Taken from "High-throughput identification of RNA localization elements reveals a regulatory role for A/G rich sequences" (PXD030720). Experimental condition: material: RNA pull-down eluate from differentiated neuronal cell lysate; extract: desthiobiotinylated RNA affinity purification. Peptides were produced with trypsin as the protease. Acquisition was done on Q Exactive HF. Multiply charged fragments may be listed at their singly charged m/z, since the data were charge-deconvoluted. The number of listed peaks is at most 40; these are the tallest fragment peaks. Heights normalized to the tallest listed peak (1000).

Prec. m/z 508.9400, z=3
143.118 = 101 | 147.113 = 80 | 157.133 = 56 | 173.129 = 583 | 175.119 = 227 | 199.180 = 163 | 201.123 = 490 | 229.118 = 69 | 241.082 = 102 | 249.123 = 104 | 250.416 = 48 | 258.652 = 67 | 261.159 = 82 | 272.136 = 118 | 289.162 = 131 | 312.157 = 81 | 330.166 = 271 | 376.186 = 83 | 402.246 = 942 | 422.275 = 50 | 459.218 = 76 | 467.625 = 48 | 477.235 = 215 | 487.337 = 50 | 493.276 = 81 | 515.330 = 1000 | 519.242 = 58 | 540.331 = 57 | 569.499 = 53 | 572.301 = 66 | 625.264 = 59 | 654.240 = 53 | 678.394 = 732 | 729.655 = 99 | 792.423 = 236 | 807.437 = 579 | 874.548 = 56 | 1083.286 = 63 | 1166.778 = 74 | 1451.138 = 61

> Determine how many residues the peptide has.
12 residues in total.

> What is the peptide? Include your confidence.
TVEFLQEYIINR
Estimated probability: 0.99

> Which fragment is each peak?
175.119 -> y1, 289.162 -> y2, 402.246 -> y3, 515.330 -> y4, 678.394 -> y5, 807.437 -> y6, 201.123 -> b2, 330.166 -> b3, 477.235 -> b4, 272.136 -> y2-NH3, 312.157 -> b3-H2O, 173.129 -> a2, 229.118 -> internal-VE, 261.159 -> internal-FL, 376.186 -> internal-VEF

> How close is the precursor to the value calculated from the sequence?
Taking 508.9401 as the calculated m/z, the error equals -0.1 ppm.

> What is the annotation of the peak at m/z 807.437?
The identity of the m/z 807.437 peak is y6: the last 6 residues (EYIINR), charge 1+.